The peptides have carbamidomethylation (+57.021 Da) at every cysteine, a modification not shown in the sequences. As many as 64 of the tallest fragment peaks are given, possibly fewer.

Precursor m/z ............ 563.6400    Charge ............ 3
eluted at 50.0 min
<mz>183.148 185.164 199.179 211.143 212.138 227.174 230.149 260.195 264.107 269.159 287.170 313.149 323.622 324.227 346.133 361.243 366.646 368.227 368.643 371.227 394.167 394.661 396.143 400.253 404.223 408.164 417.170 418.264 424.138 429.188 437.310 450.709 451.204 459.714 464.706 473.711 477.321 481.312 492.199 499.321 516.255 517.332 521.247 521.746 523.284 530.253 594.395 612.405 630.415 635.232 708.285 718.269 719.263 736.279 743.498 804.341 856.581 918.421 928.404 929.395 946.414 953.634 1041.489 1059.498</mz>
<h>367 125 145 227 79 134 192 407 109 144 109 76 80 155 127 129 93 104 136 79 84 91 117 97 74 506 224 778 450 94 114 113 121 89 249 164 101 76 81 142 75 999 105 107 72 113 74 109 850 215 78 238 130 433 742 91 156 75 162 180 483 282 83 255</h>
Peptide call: IEMSVEQEILVTGIK
Match probability: 0.90
Modifications: none
Precursor mass error: -5.0 ppm
Explained intensity: 44%
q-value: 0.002
Protein: ATP synthase F(1) complex catalytic subunit beta, mitochondrial (Atp5f1b, P56480)
Position in protein: 174-188
Peptide ends: one end was not made by the enzyme
Fragment matches:
199.18 int. IL-CO
227.17 int. IL
260.20 y2
371.23 int. LVTG
400.25 y4-H2O
418.26 y4
499.32 y5-H2O
517.33 y5
612.41 y6-H2O
630.42 y6
743.50 y7
918.42 a8
928.40 b8-H2O
929.40 b8-NH3
946.41 b8
1041.49 b9-H2O
1059.50 b9

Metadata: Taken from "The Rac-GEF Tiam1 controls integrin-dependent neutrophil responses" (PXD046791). This one is from Mus musculus. Protease used: trypsin. Fragmentation by HCD; spectra measured on Orbitrap Fusion Lumos.